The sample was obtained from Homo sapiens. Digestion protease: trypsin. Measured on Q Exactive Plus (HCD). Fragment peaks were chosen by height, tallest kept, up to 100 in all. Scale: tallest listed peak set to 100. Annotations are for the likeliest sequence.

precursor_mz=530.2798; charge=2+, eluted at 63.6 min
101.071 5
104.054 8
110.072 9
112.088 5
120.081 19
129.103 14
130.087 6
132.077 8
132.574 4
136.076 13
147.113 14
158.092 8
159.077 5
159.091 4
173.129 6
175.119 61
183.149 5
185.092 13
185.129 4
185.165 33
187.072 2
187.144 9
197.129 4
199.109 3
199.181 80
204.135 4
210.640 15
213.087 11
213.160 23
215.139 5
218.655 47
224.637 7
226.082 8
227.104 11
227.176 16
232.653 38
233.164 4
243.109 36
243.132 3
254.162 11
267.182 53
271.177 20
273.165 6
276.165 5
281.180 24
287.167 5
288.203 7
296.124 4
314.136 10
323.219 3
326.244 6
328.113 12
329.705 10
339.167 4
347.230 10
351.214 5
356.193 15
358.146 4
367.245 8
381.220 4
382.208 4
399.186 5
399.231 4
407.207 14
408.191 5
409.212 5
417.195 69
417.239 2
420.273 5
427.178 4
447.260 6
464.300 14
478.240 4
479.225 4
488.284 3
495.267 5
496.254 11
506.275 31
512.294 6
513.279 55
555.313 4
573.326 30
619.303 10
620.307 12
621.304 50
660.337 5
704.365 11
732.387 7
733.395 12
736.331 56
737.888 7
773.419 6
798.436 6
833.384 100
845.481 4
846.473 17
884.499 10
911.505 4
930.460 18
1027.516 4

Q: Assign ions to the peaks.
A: {"y1": 175.12, "y2": 276.17, "y3": 407.21, "y4": 506.28, "y5": 621.30, "y6": 736.33, "y7": 833.38, "y7^2+": 417.20, "b2": 227.18, "y1-17": 158.09, "y7-18^2+": 408.19, "a2": 199.18, "internal-PDD": 328.11, "immonium M": 104.05, "immonium R-17": 112.09}

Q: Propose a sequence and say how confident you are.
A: LIPDDVMTR (confident)
Apparently also in the isolation window: VIILGDSGVGK/2 at m/z 529.32, with y1 147.11, y2 204.14, b2 213.16, b3 326.24, y5 447.26, y7 619.30, y8 732.39